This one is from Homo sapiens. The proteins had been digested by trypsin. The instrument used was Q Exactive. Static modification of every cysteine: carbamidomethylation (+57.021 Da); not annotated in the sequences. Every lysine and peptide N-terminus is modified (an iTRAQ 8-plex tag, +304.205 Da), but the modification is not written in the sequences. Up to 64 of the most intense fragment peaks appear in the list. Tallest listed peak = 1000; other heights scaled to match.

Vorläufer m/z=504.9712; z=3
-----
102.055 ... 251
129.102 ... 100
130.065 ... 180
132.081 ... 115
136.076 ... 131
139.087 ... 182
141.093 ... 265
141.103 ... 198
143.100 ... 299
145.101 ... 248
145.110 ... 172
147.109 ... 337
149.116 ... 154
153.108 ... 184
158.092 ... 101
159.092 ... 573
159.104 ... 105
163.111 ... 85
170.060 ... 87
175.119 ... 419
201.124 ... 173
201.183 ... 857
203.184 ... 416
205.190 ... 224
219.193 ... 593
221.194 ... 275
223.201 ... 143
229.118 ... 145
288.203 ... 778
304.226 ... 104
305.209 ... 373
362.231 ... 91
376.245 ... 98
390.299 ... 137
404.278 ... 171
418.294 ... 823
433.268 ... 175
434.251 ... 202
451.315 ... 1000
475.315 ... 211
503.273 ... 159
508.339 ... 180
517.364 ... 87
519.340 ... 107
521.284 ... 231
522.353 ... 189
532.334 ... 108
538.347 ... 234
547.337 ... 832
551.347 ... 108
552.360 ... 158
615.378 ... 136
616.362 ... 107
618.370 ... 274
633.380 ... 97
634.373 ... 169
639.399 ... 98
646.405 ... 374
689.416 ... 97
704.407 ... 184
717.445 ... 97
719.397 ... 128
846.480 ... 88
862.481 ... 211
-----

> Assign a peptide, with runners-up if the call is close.
#1 LEVLDSTK - 0.98

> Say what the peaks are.
y1: 451.315
b2: 547.337
b1: 418.294
b3: 646.405
intact tag: 305.209
imm E: 102.055
y5++: 434.251
y2: 552.360
a1: 390.299
a2: 519.340
y3: 639.399

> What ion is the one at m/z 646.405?
What appears at m/z 646.405 is b3, namely the first 3 residues (LEV), charge 1+.

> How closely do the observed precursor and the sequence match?
The theoretical m/z is 504.9746, which gives an error of -6.8 ppm.